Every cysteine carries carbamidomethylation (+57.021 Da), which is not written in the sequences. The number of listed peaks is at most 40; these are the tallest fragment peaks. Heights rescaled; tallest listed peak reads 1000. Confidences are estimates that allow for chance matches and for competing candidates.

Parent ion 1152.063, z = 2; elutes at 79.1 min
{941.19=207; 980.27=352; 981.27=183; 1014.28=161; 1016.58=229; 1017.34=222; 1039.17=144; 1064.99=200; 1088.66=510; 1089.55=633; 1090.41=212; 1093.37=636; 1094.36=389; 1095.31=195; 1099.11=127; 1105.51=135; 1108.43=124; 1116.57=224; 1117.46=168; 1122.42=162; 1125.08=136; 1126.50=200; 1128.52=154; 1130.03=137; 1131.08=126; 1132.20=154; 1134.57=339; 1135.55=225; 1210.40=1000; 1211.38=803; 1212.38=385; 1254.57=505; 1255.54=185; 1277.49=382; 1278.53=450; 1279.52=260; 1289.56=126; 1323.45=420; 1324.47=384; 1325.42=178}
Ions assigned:
| m/z | ion |
|---|---|
| 980.27 | b8+ |
| 981.27 | b8+ isotope |
| 1014.28 | y10+ |
| 1093.37 | b9+ |
| 1094.36 | b9+ isotope |
| 1210.40 | y12+ |
| 1211.38 | y12+ isotope |
| 1289.56 | b11+ |
| 1323.45 | y13+ |
| 1324.47 | y13+ isotope |
Leading candidate: LAMQEFM(ox)ILPVGASSFSEAMK - outside chance, 35% or LAM(ox)QEFMILPVGASSFSEAMK - outside chance, 25%
Observed mass: 2302.111 Da

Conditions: Untargeted LC-MS runs of samples labelled Opuntia (prickly pear cactus), in two groups coded E and EndoR that were acquired on different occasions. Proteins were digested with trypsin. Peptide fragmentation: CID. The fragment scans are low resolution (about ±0.5 m/z).